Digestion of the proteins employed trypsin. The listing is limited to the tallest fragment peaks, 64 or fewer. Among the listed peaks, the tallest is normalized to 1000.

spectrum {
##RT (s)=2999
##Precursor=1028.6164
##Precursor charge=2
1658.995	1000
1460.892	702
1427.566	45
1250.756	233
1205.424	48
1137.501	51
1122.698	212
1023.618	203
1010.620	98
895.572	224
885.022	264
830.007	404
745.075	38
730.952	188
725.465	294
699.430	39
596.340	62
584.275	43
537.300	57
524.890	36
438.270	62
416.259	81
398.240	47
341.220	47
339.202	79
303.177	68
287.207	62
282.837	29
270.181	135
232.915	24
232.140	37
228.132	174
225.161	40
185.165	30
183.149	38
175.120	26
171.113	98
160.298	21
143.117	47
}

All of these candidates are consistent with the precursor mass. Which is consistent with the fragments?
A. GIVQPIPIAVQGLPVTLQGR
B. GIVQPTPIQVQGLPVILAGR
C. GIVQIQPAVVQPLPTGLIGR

B = GIVQPTPIQVQGLPVILAGR.

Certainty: 99%
Peaks accounted for:
a2: 143.117
b2: 171.113
y1: 175.120
int. VQ: 228.132
y2: 232.140
b3: 270.181
y3: 303.177
int. PIQ: 339.202
int. IVQ: 341.220
b4: 398.240
y4: 416.259
int. IVQP: 438.270
int. PTPIQ: 537.300
b6: 596.340
y7: 725.465
y14^2: 730.952
y16^2: 830.007
y17-18^2: 885.022
y9: 895.572
y11: 1122.698
y12: 1250.756
y14: 1460.892
y16: 1658.995